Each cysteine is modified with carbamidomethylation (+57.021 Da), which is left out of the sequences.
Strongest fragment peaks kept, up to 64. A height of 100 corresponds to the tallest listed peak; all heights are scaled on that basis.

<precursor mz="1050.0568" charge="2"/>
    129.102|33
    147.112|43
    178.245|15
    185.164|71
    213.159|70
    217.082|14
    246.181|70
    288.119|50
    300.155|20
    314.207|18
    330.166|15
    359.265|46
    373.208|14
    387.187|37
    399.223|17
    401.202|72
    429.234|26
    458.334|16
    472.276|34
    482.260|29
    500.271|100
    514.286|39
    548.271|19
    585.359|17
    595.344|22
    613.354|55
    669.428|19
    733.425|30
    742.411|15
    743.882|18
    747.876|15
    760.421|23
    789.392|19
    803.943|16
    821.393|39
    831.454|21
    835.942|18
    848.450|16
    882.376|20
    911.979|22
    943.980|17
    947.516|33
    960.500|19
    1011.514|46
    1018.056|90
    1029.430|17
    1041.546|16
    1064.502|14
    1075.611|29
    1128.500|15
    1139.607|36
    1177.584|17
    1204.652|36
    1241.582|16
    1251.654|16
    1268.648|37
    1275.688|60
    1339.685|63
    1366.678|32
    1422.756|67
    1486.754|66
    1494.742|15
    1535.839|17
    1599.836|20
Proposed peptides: {"VLTDALFAEKYDQM[+15.9949]VIVK": "99%"}
Modified residues: oxidation on M14 | Precursor mass error: -1.4 ppm | Share of listed intensity explained: 87% | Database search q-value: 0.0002 | Source protein: GTP cyclohydrolase 1 (folE, A0A0T7ANB3) | Taxon: Prevotella intermedia | Neutral mass: 2098.099 Da
Assignments:
b5+	500.271
parent-CH4SO++	1018.056
LTDA internal	401.202
a2+	185.164
b2+	213.159
y2+	246.181
y12-CH4SO+	1422.756
y12+	1486.754
y11+	1339.685
y11-CH4SO+	1275.688
b6+	613.354
TDA internal	288.119
y8+	1011.514
y3+	359.265
y1+	147.112
b14++	821.393
y10+	1268.648
y10-CH4SO+	1204.652
y9+	1139.607
a5+	472.276
y1-H2O+	129.102
y8-CH4SO+	947.516
b12+	1366.678
y6+	733.425
b5-H2O+	482.260
y9-CH4SO+	1075.611
b4+	429.234
b7+	760.421
b6-H2O+	595.344
y16-CH4SO++	911.979
b8+	831.454
y13+	1599.836
DAL internal	300.155
y6-CH4SO+	669.428
b9+	960.500
y14++	835.942
y12++	743.882
b3+	314.207
a6+	585.359
y16++	943.980
y13-CH4SO+	1535.839
y4+	458.334
b11+	1251.654
parent-NH3++	1041.546
y7+	848.450
y14-CH4SO++	803.943
b13+	1494.742
b13++	747.876
b7-H2O+	742.411
LTD internal	330.166
TD internal	217.082

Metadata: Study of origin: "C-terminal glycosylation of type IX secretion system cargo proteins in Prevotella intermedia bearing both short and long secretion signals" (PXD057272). Organism of origin: Prevotella intermedia ATCC 25611 = DSM 20706. Digestion: trypsin. Instrument = Orbitrap Fusion Lumos; fragmentation = HCD.